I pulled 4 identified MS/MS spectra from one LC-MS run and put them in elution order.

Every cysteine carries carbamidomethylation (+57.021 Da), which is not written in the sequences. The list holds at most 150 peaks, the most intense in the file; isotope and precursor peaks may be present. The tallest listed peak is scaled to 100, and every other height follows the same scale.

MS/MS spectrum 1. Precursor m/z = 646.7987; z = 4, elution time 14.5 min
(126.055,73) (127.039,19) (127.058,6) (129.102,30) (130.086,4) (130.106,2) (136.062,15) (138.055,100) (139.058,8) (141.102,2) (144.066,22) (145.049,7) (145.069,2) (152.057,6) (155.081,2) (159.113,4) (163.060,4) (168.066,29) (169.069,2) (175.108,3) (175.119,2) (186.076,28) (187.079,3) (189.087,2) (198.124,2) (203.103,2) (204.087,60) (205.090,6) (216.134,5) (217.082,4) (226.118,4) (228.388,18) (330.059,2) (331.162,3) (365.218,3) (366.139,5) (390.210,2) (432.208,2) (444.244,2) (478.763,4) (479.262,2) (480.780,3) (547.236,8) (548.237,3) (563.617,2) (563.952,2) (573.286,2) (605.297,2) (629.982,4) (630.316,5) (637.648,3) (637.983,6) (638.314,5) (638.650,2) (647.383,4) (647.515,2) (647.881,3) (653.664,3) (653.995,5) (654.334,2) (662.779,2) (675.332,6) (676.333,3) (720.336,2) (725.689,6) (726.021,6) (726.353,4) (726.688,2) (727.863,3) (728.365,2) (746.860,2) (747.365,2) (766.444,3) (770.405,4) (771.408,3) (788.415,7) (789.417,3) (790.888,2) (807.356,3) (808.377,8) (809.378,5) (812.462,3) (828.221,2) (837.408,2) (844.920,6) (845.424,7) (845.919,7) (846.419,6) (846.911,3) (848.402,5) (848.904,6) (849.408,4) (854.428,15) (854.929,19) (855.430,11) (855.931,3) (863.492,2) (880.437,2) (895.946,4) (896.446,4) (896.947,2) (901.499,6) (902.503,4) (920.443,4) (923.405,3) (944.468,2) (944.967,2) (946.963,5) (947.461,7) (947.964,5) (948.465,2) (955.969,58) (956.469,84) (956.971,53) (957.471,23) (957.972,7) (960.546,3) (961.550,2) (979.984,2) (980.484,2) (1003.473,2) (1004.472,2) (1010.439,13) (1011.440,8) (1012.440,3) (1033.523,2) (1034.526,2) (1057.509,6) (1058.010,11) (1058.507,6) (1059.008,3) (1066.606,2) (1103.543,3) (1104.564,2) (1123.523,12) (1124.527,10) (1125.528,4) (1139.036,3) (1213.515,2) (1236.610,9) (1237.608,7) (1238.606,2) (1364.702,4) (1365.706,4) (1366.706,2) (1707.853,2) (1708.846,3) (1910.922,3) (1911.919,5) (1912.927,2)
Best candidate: SKDTDKLLSDTN(HexNAc2Hex2Fuc1)NTR [90%]
Modifications: an N-glycan of composition HexNAc2Hex2Fuc1 on N12
Protein match: protein-tyrosine-phosphatase (LOC118280661, A0A9R0DZH3)
Position in protein: 171-185
Fragment annotation: 138.055: oxonium HexNAc fragment | 139.058: oxonium HexNAc fragment isotope | 144.066: oxonium HexNAc fragment | 145.069: oxonium HexNAc fragment isotope | 168.066: oxonium HexNAc-2H2O | 169.069: oxonium HexNAc-2H2O isotope | 175.119: y1 | 186.076: oxonium HexNAc-H2O | 187.079: oxonium HexNAc-H2O isotope | 189.087: int DT-CO | 198.124: b2-H2O | 204.087: oxonium HexNAc | 205.090: oxonium HexNAc isotope | 216.134: b2 | 217.082: int DT | 331.162: b3 | 366.139: oxonium HexHexNAc | 390.210: y3 | 432.208: b4 | 547.236: b5 | 548.237: b5 isotope | 605.297: y5 | 630.316: y11-NH3^2 | 637.648: Y1^3 | 637.983: Y1^3 isotope | 638.314: Y1^3 2nd isotope | 638.650: Y1^3 3rd isotope | 675.332: b6 | 676.333: b6 isotope | 720.336: y6 | 746.860: y13^2 | 747.365: y13^2 isotope | 770.405: b7-H2O | 771.408: b7-H2O isotope | 788.415: b7 | 789.417: b7 isotope | 807.356: y7 | 854.428: Y0^2 | 854.929: Y0^2 isotope | 855.430: Y0^2 2nd isotope | 855.931: Y0^2 3rd isotope | 901.499: b8 | 902.503: b8 isotope | 920.443: y8 | 955.969: Y1^2 | 956.469: Y1^2 isotope | 956.971: Y1^2 2nd isotope | 957.471: Y1^2 3rd isotope | 1033.523: y9 | 1034.526: y9 isotope | 1057.509: Y2^2 | 1058.010: Y2^2 isotope | 1058.507: Y2^2 2nd isotope | 1059.008: Y2^2 3rd isotope | 1707.853: Y0 | 1708.846: Y0 isotope | 1910.922: Y1 | 1911.919: Y1 isotope | 1912.927: Y1 2nd isotope

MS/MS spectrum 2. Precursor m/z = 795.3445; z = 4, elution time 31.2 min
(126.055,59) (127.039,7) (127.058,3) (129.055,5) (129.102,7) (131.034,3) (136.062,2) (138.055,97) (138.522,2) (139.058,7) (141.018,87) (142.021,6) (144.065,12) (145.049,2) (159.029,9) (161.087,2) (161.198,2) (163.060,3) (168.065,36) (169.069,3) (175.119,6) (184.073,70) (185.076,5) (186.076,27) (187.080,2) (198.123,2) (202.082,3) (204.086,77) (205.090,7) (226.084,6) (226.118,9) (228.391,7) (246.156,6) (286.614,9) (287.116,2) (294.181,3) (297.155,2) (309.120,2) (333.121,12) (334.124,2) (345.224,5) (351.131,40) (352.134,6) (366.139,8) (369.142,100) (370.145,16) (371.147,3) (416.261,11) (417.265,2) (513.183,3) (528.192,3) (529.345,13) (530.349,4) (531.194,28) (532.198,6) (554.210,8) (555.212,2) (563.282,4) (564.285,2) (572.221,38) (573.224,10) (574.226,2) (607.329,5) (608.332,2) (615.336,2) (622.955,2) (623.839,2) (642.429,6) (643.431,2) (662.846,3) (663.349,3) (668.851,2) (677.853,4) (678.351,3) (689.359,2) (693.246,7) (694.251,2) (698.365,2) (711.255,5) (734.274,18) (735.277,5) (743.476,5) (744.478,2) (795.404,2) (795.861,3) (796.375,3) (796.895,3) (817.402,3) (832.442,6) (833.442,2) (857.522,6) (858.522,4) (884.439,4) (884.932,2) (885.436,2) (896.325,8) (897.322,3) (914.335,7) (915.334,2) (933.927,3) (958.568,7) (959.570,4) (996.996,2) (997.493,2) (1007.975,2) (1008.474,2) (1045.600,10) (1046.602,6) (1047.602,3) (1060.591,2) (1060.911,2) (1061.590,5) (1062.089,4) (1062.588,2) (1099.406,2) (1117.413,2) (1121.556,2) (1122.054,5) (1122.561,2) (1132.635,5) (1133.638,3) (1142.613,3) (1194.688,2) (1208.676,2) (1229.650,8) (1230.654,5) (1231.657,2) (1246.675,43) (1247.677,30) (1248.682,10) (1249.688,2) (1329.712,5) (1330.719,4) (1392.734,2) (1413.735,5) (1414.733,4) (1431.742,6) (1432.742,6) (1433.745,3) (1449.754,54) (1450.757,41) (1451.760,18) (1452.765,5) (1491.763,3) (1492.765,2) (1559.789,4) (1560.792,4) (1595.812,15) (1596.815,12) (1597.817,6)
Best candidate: N(HexNAc4Hex6Fuc1)SSTNTLLAVAR isolated at M+1 [90%]
Modifications: an N-glycan of composition HexNAc4Hex6Fuc1 on N1
Fragment annotation: 138.055: oxonium HexNAc fragment | 139.058: oxonium HexNAc fragment isotope | 144.065: oxonium HexNAc fragment | 168.065: oxonium HexNAc-2H2O | 169.069: oxonium HexNAc-2H2O isotope | 175.119: y1 | 184.073: b2-H2O | 185.076: b2-H2O isotope | 186.076: oxonium HexNAc-H2O | 187.080: oxonium HexNAc-H2O isotope | 202.082: b2 | 204.086: oxonium HexNAc | 205.090: oxonium HexNAc isotope | 246.156: y2 | 345.224: y3 | 366.139: oxonium HexHexNAc | 416.261: y4 | 417.265: y4 isotope | 528.192: oxonium Hex2HexNAc | 529.345: y5 | 530.349: y5 isotope | 623.839: Y0^2 | 642.429: y6 | 643.431: y6 isotope | 743.476: y7 | 744.478: y7 isotope | 857.522: y8 | 858.522: y8 isotope | 884.439: b9-H2O | 885.436: b9-H2O isotope | 958.568: y9 | 959.570: y9 isotope | 1045.600: y10 | 1046.602: y10 isotope | 1047.602: y10 2nd isotope | 1132.635: y11 | 1133.638: y11 isotope | 1246.675: Y0 | 1247.677: Y0 isotope | 1248.682: Y0 2nd isotope | 1249.688: Y0 3rd isotope | 1449.754: Y1 | 1450.757: Y1 isotope | 1451.760: Y1 2nd isotope | 1452.765: Y1 3rd isotope | 1595.812: Y1+Fuc | 1596.815: Y1+Fuc isotope | 1597.817: Y1+Fuc 2nd isotope

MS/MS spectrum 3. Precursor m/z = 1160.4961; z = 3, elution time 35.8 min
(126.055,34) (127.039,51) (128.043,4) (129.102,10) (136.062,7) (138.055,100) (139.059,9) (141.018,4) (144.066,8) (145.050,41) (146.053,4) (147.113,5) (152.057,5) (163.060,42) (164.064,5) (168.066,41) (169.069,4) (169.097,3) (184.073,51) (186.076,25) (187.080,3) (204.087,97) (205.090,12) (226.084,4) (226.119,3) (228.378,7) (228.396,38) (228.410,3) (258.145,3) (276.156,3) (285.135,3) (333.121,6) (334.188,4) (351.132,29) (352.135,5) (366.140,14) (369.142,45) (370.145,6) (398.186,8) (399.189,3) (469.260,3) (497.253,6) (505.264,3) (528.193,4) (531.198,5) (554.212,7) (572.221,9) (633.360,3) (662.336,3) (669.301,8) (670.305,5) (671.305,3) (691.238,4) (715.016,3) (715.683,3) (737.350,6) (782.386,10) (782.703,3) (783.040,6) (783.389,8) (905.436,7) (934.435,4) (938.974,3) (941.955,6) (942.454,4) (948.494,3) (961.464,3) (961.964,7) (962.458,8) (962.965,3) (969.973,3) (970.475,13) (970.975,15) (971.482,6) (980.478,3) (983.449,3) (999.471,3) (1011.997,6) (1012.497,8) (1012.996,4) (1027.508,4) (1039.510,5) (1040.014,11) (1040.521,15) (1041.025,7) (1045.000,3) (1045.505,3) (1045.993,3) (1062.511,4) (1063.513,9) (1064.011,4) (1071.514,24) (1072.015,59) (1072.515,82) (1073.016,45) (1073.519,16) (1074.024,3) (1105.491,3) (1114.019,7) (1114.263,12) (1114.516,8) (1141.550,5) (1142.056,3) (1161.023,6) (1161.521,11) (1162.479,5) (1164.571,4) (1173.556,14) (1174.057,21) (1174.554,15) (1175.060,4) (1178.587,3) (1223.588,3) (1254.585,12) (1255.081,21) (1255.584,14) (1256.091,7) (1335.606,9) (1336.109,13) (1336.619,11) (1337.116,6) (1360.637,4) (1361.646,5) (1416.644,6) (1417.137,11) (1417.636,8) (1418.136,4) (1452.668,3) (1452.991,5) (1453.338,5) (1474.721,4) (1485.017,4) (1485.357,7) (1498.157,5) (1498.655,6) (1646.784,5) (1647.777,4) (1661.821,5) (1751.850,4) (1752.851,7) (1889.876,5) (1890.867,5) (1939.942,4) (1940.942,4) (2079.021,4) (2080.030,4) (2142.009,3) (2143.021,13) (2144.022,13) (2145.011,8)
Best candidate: M(ox)IHVGDLPFHN(HexNAc2Hex7)GTEVEK [90%]
Modifications: oxidation on M1 and an N-glycan of composition HexNAc2Hex7 on N11
Fragment annotation: 129.102: y1-H2O | 138.055: oxonium HexNAc fragment | 139.059: oxonium HexNAc fragment isotope | 144.066: oxonium HexNAc fragment | 147.113: y1 | 168.066: oxonium HexNAc-2H2O | 169.069: oxonium HexNAc-2H2O isotope | 186.076: oxonium HexNAc-H2O | 187.080: oxonium HexNAc-H2O isotope | 204.087: oxonium HexNAc | 205.090: oxonium HexNAc isotope | 258.145: y2-H2O | 276.156: y2 | 334.188: b3-CH4SO | 366.140: oxonium HexHexNAc | 398.186: b3 | 399.189: b3 isotope | 469.260: a4 | 497.253: b4 | 528.193: oxonium Hex2HexNAc | 662.336: y6 | 669.301: b6 | 670.305: b6 isotope | 671.305: b6 2nd isotope | 782.386: b7 | 783.389: b7 isotope | 969.973: Y0^2 | 1071.514: Y1^2 | 1072.015: Y1^2 isotope | 1072.515: Y1^2 2nd isotope | 1073.016: Y1^2 3rd isotope | 2142.009: Y1

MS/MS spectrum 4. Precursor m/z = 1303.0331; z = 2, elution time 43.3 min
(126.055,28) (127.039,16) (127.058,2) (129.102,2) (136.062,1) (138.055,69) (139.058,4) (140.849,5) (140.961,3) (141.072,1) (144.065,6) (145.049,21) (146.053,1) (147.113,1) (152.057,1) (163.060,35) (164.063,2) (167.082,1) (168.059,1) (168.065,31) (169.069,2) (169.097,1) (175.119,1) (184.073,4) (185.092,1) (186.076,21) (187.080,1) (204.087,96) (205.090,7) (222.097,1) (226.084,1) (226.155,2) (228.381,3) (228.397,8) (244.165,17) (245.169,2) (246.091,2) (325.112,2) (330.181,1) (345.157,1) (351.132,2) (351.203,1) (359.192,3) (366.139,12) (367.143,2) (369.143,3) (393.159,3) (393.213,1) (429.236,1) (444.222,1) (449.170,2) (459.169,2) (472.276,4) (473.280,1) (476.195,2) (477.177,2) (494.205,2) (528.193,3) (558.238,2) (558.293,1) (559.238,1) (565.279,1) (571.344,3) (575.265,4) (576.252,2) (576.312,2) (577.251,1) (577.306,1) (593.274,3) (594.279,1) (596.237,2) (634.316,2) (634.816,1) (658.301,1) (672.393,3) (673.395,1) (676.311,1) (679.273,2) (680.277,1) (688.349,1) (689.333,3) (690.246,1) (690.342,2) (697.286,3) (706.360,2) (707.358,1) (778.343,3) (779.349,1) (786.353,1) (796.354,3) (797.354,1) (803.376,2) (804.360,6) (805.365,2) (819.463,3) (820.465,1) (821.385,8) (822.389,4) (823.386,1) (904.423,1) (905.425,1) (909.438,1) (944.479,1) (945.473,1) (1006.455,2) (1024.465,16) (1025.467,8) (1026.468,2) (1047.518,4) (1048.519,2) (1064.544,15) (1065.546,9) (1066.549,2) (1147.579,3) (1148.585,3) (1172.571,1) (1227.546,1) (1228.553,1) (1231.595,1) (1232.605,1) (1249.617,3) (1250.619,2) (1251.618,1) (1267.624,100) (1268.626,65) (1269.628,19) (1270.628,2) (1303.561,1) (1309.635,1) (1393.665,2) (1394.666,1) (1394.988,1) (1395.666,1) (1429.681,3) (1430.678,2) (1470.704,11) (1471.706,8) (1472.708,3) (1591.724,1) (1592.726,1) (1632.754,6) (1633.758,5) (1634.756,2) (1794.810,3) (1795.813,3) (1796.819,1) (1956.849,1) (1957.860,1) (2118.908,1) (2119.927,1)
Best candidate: MN(HexNAc2Hex7)FTVLDPK [90%]
Modifications: an N-glycan of composition HexNAc2Hex7 on N2
Fragment annotation: 129.102: y1-H2O | 138.055: oxonium HexNAc fragment | 139.058: oxonium HexNAc fragment isotope | 144.065: oxonium HexNAc fragment | 147.113: y1 | 168.065: oxonium HexNAc-2H2O | 169.069: oxonium HexNAc-2H2O isotope | 186.076: oxonium HexNAc-H2O | 187.080: oxonium HexNAc-H2O isotope | 204.087: oxonium HexNAc | 205.090: oxonium HexNAc isotope | 226.155: y2-H2O | 244.165: y2 | 245.169: y2 isotope | 246.091: b2 | 359.192: y3 | 366.139: oxonium HexHexNAc | 367.143: oxonium HexHexNAc isotope | 393.159: b3 | 429.236: int TVLD | 472.276: y4 | 473.280: y4 isotope | 476.195: b4-H2O | 477.177: b4-NH3 | 494.205: b4 | 528.193: oxonium Hex2HexNAc | 565.279: a5 | 571.344: y5 | 575.265: b5-H2O | 576.252: b5-NH3 | 577.251: b5-NH3 isotope | 593.274: b5 | 594.279: b5 isotope | 634.316: Y1^2 | 634.816: Y1^2 isotope | 672.393: y6 | 673.395: y6 isotope | 688.349: b6-H2O | 689.333: b6-NH3 | 690.342: b6-NH3 isotope | 706.360: b6 | 707.358: b6 isotope | 803.376: b7-H2O | 804.360: b7-NH3 | 805.365: b7-NH3 isotope | 819.463: y7 | 820.465: y7 isotope | 821.385: b7 | 822.389: b7 isotope | 823.386: b7 2nd isotope | 1064.544: Y0 | 1065.546: Y0 isotope | 1066.549: Y0 2nd isotope | 1267.624: Y1 | 1268.626: Y1 isotope | 1269.628: Y1 2nd isotope | 1270.628: Y1 3rd isotope | 1470.704: Y2 | 1471.706: Y2 isotope | 1472.708: Y2 2nd isotope | 1632.754: Y3 | 1633.758: Y3 isotope | 1634.756: Y3 2nd isotope | 1794.810: Y4 | 1795.813: Y4 isotope | 1796.819: Y4 2nd isotope | 1956.849: Y5 | 1957.860: Y5 isotope

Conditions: The study covers Spodoptera frugiperda and Trichoplusia ni. Qualitative glycoproteomic survey of the native N-glycoproteome of insect cell lines used for recombinant protein production, looking for non-human glycan features such as phosphorylcholine and glucuronic acid. Whole-cell tryptic digests were enriched for glycopeptides by ion-pairing HILIC, and individual fractions were analysed by LC-MS/MS. These runs are fractions of a single pooled Sf9 sample. Sf9 cells grown 4 days in plain IPL-41 medium, lysed in urea, reduced, alkylated and trypsin-digested; C18-SPE cleanup, then IP-HILIC (TSK-Amide 80) glycopeptide fractionation; data-dependent nanoLC-ESI-MS/MS on an Orbitrap Exploris 480. Sample details: strain: Sf9; material: whole cell lysate; medium: IPL-41 medium without additives; time: 4 days; extract: tryptic glycopeptides, IP-HILIC enriched; fraction: IP-HILIC fraction 35. Digested with trypsin. Source instrument: Orbitrap Exploris 480.